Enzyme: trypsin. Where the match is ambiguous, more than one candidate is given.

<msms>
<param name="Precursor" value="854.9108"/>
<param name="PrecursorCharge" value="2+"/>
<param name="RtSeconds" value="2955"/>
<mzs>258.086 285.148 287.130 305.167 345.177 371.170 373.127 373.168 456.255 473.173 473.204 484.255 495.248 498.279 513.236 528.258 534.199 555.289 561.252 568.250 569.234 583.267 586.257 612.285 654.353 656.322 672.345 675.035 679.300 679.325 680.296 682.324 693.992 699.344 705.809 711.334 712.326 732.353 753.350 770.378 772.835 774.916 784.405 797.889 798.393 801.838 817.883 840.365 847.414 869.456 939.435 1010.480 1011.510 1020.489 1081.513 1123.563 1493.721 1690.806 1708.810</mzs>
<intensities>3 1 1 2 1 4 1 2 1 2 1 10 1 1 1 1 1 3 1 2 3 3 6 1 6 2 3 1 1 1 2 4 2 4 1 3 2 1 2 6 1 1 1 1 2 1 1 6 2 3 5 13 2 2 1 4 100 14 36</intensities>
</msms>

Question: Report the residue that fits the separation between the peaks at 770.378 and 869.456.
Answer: A gap of 99.078 fits valine (V), residue mass 99.068.

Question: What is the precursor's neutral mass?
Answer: 1707.807 Da, the result of (m/z minus 1.00728) times 2.

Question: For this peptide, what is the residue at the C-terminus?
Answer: Lysine, K.

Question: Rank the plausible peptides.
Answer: [+57.0215]-GTPC[+57.0215]LIAVEQDYTGK
Confidence in the match: 85%
Other possibilities: something unlisted, probability 15%

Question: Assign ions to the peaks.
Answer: 285.148: a3, 371.170: PC[+57.0215]L internal, 473.173: b4, 484.255: PC[+57.0215]LI internal, 555.289: PC[+57.0215]LIA internal, 568.250: b5-18, 583.267: y5, 586.257: b5, 699.344: b6, 711.334: y6, 770.378: b7, 797.889: y14^2+, 798.393: y14^2+ M+1, 840.365: y7, 869.456: b8, 939.435: y8, 1010.480: y9, 1123.563: y10, 1493.721: y13, 1708.810: p

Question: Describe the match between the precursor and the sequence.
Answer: Compared with the calculated m/z (854.9142), the error amounts to -3.9 ppm.

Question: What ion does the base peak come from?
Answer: That peak, m/z 1493.721, is y13: the last 13 residues (PCLIAVEQDYTGK), charge 1+.

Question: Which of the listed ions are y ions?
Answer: y5, y6, y7, y8, y9, y10, y13 and y14.

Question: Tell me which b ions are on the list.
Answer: b4, b5, b6, b7 and b8.